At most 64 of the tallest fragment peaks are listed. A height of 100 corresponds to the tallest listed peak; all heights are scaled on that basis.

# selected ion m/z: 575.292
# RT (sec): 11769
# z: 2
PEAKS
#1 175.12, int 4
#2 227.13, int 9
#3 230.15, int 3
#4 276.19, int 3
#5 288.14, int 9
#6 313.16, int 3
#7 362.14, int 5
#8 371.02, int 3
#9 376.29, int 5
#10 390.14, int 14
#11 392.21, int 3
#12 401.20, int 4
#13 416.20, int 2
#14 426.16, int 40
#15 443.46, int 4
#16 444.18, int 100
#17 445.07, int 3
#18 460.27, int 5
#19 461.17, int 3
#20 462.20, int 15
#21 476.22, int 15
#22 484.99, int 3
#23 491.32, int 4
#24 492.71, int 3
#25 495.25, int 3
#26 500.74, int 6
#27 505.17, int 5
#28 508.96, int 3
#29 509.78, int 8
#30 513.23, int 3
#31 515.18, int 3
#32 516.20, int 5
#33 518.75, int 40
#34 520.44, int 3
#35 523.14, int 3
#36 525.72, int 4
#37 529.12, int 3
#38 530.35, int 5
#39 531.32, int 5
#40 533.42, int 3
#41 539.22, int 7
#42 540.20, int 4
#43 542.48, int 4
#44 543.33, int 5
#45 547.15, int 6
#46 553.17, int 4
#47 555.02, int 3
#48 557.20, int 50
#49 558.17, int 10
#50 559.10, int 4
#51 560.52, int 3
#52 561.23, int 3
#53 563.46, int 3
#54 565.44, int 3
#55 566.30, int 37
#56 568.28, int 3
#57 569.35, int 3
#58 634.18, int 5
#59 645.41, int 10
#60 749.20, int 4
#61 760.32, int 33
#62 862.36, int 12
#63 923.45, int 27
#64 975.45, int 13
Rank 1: [Acetyl]-ALYDEDLLR
Probability: 99%
Mods: acetylation on the N-terminus
Chemical formula: C51H80N12O18
Bonds covered: 8 of 8
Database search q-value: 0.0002
Order not shown by the fragments: none
Annotation:
y8++ 518.75
precursor-H2O++ 566.30
y6 760.32
y7 923.45
y7++ 462.20
b3 390.14
b8 975.45
b7 862.36
y5 645.41
y2 288.14
b2 227.13
y4 516.20
a3 362.14
b4 505.17
b5 634.18
y1 175.12
b6 749.20
y3 401.20

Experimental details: The sample material stems from Rattus norvegicus. Digestion enzyme: trypsin. How were the spectra acquired? On Orbitrap Fusion Lumos, using CID. Fragment m/z values are accurate only to about 0.5.